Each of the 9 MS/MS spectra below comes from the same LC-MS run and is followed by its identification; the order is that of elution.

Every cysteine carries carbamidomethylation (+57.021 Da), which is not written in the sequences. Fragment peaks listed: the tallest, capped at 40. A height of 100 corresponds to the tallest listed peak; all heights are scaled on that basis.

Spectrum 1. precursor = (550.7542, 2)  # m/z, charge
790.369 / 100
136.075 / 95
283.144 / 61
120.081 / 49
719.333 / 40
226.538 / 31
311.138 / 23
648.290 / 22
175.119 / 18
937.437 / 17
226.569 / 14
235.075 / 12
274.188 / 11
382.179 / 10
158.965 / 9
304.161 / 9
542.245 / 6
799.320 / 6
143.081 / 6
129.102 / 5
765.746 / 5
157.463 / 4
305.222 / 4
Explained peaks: y1 (175.119) | y2 (304.161) | y5 (648.290) | y6 (719.333) | y7 (790.369) | y8 (937.437) | b2 (311.138) | b3 (382.179) | a2 (283.144) | prec-NH3^2+ (542.245) | internal AA (143.081) | immonium F (120.081) | immonium Y (136.075)
Top hit: YFAASQEER (prob. 99%)
PTMs: none; Protein match: Cyclase (FOMPIDRAFT_1051572, S8FIZ1); Neutral mass: 1099.494 Da

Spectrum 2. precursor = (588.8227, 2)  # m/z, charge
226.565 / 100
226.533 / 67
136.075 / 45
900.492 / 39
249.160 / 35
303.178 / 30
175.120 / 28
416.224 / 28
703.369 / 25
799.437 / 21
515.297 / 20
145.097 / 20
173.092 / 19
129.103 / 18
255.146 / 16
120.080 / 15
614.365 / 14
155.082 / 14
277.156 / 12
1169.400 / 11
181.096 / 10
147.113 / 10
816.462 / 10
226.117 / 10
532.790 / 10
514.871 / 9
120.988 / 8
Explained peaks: y1 (175.120) | y4 (416.224) | y5 (515.297) | y6 (614.365) | y8 (799.437) | y9 (900.492) | b2 (277.156) | a2 (249.160) | immonium Y (136.075)
Top hit: YLTGQVVPGSR (prob. 99%)
PTMs: none; Neutral mass: 1175.631 Da

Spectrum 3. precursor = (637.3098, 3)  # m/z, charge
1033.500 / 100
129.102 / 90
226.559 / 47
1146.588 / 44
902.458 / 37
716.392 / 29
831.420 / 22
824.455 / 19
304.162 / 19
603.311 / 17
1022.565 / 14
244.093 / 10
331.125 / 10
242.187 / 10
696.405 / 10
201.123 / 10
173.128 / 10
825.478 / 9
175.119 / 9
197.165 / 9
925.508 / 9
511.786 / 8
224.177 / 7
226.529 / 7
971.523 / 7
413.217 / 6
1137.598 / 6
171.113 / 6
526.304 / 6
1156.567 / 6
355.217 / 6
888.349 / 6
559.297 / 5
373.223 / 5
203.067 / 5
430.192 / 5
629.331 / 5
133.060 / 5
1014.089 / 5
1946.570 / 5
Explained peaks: y3 (413.217) | y4 (526.304) | y6 (696.405) | y8 (824.455) | y9 (925.508) | y10 (1022.565) | y10^2+ (511.786) | y11 (1137.598) | b2 (201.123) | b8 (888.349) | y1-H2O (129.102) | a2 (173.128)
Top hit: ISDQVDDDPTGAGILHEK (prob. 90%)
PTMs: none; Protein match: Pre-mRNA-splicing factor RSE1 (FOMPIDRAFT_95487, S8EML1); Neutral mass: 1908.908 Da

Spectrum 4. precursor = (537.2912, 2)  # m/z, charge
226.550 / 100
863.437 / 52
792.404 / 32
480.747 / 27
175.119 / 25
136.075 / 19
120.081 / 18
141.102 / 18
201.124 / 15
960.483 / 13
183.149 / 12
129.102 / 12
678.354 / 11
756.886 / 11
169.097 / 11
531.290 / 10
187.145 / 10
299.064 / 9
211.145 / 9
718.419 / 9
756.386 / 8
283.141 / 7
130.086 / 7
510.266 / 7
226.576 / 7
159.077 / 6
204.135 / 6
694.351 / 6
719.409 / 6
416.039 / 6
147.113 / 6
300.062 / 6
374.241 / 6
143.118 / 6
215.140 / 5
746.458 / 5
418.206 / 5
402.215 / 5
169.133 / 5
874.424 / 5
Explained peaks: y1 (175.119) | y3 (418.206) | y4 (531.290) | y5 (678.354) | y6 (792.404) | y7 (863.437) | y8 (960.483) | y8^2+ (480.747) | b2 (211.145) | a2 (183.149) | internal PAN (283.141) | immonium F (120.081)
Top hit: LPANFLQDR (prob. 99%)
PTMs: none; Protein match: GST N-terminal domain-containing protein (FOMPIDRAFT_1035256, S8FZQ2); Neutral mass: 1072.568 Da

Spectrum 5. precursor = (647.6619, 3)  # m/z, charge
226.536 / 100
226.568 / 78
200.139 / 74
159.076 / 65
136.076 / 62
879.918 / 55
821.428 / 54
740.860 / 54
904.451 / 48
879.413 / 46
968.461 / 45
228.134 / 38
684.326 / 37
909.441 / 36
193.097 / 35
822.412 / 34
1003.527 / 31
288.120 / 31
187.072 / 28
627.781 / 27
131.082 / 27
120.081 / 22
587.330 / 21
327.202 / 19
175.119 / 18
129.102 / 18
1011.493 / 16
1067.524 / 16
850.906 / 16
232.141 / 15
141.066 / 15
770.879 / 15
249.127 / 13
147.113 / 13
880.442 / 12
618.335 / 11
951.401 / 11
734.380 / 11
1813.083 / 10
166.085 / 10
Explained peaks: y1 (175.119) | y2 (232.141) | y8 (909.441) | y14^2+ (770.879) | b2 (159.076) | b3 (288.120) | b2-H2O (141.066) | a2 (131.082) | immonium F (120.081) | immonium Y (136.076)
Top hit: SAEIFAAIQTPSKDYSGR (prob. 90%)
PTMs: none; Neutral mass: 1939.964 Da
Probable second peptide in the scan: NLVM[Oxidation]SFNQIGR/2 at m/z 647.83, with b2 (228.134) | b3 (327.202) | y5 (587.330) | y7 (821.428) | y8 (968.461) | y9 (1067.524)

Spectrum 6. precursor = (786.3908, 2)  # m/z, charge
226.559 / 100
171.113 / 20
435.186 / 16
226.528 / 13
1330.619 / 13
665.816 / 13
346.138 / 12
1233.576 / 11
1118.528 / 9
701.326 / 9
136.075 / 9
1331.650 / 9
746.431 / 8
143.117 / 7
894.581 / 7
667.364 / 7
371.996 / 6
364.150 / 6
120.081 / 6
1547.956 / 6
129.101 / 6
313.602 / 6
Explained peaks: y6 (746.431) | y10 (1233.576) | y11 (1330.619) | y11^2+ (665.816) | y12^2+ (701.326) | b2 (171.113) | a2 (143.117)
Top hit: VAAPDENEMVEVLR (prob. 90%)
PTMs: none; Protein match: Replication factor C subunit 5 (FOMPIDRAFT_1131468, S8F2B0); Neutral mass: 1570.767 Da

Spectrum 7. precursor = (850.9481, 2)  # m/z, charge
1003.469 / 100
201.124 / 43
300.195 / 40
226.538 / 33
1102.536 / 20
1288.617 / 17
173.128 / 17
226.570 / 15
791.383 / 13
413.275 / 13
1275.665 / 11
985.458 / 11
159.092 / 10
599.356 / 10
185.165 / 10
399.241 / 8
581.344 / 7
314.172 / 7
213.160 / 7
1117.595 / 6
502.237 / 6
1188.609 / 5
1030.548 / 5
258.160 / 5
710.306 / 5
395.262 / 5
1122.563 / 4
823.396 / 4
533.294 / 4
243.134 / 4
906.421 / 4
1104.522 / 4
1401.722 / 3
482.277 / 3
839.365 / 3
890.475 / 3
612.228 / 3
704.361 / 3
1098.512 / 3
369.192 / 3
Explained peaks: y5 (533.294) | y7 (704.361) | y8 (791.383) | y9 (906.421) | y10 (1003.469) | y10^2+ (502.237) | y11 (1102.536) | y12 (1288.617) | b2 (201.124) | b3 (300.195) | b4 (413.275) | b5 (599.356) | y10-H2O (985.458) | b4-H2O (395.262) | b5-H2O (581.344) | a2 (173.128) | internal VI-CO (185.165) | internal VI (213.160) | internal VIW (399.241) | immonium W (159.092)
Top hit: TVVIWVPDSGNGTVEK (prob. 99%)
PTMs: none; Protein match: tyrosinase (FOMPIDRAFT_33295, S8EQQ2); Neutral mass: 1699.882 Da

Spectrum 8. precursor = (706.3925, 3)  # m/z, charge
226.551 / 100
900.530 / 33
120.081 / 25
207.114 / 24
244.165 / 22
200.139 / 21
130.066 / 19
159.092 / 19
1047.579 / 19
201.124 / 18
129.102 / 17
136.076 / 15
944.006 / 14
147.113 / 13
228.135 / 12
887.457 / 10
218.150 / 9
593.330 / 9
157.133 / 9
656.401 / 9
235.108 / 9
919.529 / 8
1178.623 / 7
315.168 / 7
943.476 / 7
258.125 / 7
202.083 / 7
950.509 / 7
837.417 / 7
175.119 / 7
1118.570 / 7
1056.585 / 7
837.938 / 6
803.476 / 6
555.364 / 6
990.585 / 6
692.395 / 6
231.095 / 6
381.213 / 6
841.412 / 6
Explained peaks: y1 (175.119) | y5 (555.364) | y6 (656.401) | y7 (803.476) | y8 (900.530) | b2 (231.095) | b10 (1118.570) | immonium F (120.081)
Top hit: TEESSIKPFVVPFTGPLIR (prob. 90%)
PTMs: none; Protein match: TOG domain-containing protein (FOMPIDRAFT_128315, S8DZQ3); Neutral mass: 2116.156 Da
Probable second peptide in the scan: SFMGANIVVEFAK/2 at m/z 706.87, with y1 (147.113) | y2 (218.150) | b2 (235.108) | y5 (593.330) | y6 (692.395) | y8 (919.529) | y10 (1047.579) | y11 (1178.623)

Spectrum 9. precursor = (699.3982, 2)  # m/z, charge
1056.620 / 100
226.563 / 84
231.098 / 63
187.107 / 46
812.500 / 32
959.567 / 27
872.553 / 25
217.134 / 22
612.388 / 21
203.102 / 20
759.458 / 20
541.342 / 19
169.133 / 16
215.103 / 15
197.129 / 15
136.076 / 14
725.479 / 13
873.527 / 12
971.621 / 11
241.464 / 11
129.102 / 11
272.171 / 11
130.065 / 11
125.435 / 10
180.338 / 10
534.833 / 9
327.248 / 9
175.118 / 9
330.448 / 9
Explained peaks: y7 (759.458) | y8 (872.553) | y9 (971.621) | y10^2+ (534.833) | b2 (215.103) | y1-H2O (129.102) | a2 (187.107)
Top hit: DVDPVLTAVEVLK (prob. 90%)
PTMs: none; Protein match: Heat shock protein 70 (FOMPIDRAFT_1025113, S8DVH0); Neutral mass: 1396.782 Da

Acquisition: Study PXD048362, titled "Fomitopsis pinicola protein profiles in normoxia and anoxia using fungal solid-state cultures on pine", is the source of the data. Organism of origin: Fomitopsis pinicola. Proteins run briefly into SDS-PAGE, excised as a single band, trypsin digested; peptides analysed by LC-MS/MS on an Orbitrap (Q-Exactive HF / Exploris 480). Proteolysis was carried out with trypsin. The mass spectrometer used for acquisition was Orbitrap Exploris 480.